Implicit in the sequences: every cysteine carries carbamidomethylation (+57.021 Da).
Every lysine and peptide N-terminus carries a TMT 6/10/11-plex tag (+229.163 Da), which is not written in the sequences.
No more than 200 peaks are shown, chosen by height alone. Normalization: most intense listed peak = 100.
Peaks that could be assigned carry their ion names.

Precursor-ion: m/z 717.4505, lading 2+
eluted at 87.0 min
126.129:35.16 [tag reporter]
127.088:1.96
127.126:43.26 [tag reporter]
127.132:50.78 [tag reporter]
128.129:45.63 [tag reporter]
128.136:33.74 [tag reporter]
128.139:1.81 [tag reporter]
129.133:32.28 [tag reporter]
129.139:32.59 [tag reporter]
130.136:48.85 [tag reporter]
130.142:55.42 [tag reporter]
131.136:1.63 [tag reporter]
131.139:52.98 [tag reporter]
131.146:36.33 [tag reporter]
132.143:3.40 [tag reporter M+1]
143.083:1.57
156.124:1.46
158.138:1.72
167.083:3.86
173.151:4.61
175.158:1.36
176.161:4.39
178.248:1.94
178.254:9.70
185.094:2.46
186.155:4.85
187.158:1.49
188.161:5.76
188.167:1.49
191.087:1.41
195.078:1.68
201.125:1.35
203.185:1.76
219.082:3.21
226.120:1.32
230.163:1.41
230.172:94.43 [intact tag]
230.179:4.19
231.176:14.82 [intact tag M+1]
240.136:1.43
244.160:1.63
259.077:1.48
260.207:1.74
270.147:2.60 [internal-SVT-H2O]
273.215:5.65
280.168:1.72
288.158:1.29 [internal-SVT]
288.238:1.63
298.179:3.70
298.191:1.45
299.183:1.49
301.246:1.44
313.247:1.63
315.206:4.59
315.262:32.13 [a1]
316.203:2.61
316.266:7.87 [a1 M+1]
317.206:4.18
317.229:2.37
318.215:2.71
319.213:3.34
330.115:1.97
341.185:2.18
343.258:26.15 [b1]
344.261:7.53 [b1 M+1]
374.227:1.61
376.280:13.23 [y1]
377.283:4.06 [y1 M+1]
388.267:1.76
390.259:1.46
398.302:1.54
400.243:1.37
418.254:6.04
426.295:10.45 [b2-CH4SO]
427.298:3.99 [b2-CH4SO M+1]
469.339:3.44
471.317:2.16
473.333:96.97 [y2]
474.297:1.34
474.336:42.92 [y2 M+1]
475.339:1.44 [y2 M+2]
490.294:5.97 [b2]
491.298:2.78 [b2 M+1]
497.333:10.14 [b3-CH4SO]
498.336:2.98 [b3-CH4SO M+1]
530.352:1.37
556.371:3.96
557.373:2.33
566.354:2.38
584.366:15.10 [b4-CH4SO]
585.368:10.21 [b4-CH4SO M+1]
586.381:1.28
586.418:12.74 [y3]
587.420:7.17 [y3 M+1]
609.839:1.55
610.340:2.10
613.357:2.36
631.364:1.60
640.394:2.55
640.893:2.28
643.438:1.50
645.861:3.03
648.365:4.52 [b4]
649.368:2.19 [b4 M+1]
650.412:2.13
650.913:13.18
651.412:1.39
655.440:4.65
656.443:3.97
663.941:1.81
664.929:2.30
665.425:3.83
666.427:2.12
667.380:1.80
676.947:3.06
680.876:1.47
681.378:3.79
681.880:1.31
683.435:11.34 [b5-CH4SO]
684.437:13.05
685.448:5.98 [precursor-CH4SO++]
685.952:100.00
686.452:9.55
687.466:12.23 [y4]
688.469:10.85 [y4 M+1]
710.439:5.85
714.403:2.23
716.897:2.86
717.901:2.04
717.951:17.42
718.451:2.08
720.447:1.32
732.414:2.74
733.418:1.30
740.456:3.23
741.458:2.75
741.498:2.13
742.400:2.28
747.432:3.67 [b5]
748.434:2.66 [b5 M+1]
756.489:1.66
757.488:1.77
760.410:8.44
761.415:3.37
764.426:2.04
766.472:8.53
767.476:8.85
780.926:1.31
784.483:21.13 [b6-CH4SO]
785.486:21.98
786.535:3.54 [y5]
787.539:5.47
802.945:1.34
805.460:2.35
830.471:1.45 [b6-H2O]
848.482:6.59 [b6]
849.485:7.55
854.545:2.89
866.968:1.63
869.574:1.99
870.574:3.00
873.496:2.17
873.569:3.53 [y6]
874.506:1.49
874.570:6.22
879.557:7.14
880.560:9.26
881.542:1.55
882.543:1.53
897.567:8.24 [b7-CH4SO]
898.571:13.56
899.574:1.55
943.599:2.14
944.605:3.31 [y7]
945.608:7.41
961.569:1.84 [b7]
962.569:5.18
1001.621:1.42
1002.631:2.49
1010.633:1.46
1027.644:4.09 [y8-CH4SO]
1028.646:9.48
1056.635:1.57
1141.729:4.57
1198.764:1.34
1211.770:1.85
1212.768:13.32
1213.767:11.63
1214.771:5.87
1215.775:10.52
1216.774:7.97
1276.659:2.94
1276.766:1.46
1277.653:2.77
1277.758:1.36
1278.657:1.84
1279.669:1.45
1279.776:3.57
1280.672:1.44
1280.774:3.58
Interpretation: LM[Oxidation]ASVTLPK
Certainty: confident
Mods: oxidation on M2 | Formula: C59[13C]8H118N12[15N]2O17S | Monoisotopic mass: 1432.8729 Da | Error: +9.4 ppm | Order not shown by the fragments: none

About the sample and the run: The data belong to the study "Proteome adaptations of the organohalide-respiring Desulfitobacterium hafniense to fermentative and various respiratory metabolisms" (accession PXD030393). The material is from Desulfitobacterium hafniense DCB-2. Sample conditions: strain: DCB-2; material: cells; extract: OFF-Gel peptide fraction; fraction: 12. Proteolysis was carried out with trypsin. Peptides were fragmented with HCD and the spectra were recorded on Orbitrap Fusion Lumos.